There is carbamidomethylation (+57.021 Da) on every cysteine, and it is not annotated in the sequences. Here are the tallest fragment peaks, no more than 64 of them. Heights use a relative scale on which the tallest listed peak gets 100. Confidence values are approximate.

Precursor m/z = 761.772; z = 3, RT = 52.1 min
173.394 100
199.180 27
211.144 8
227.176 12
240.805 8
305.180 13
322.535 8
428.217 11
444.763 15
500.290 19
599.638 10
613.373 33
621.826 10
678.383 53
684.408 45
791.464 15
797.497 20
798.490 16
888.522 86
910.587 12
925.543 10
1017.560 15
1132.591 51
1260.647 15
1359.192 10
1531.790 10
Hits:
1) LIPLFAALALQDQ(+0.98)PLPLYASK 90%
PTMs: deamidation on Q13
Elemental formula: C110H175N23O29
Theoretical neutral mass: 2282.2926 Da
Matched intensity: 63%
Bonds covered: 9 of 20
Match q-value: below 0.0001
Species: Ferrimicrobium acidiphilum
Measured neutral mass: 2282.294 Da
Residues whose order the peaks leave open: P3-A9, P16-Y18, A19-K21
Assignments: a2 199.180 | internal-IP 211.144 | b2 227.176 | y3 305.180 | internal-ALQD 428.217 | y8^2 444.763 | internal-PLFAA 500.290 | internal-PLFAAL 613.373 | y11-18^2 621.826 | y6 678.383 | y7 791.464 | y8 888.522 | b9 910.587 | y9 1017.560 | y10 1132.591 | y11 1260.647

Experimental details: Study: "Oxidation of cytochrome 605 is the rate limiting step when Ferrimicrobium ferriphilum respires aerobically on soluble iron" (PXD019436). Sample species: Ferrimicrobium acidiphilum DSM 19497. Peptides were produced with trypsin as the protease. Setup: Orbitrap Fusion, HCD.